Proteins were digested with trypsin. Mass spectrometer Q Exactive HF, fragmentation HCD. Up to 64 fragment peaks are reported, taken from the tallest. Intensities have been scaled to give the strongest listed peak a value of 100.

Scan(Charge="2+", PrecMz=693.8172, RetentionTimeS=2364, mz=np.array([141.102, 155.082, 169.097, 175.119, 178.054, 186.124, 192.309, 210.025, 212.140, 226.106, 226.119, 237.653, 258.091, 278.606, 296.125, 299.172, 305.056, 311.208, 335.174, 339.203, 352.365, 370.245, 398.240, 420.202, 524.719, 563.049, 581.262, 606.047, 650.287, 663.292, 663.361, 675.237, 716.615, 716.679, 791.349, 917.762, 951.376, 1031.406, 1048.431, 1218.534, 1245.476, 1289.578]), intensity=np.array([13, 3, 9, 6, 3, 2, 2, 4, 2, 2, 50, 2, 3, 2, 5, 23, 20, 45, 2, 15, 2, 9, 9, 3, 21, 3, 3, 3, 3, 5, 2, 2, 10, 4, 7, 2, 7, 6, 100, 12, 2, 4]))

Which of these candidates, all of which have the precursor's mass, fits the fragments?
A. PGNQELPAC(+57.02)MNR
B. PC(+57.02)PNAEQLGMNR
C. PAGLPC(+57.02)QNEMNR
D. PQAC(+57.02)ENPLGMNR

Answer C: PAGLPC(+57.02)QNEMNR. Matched b and y fragment ions: 4 for A, 4 for B, 13 for C and 5 for D.

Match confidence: 99%
Fragment assignments: 175.119 y1; 420.202 y3; 663.292 y5; 791.349 y6; 951.376 y7; 1048.431 y8; 524.719 y8 2+; 581.262 y9 2+; 1218.534 y10; 1289.578 y11; 169.097 b2; 226.119 b3; 339.203 b4; 1031.406 y8-NH3; 141.102 a2; 311.208 a4; 258.091 int. PC(+57.02)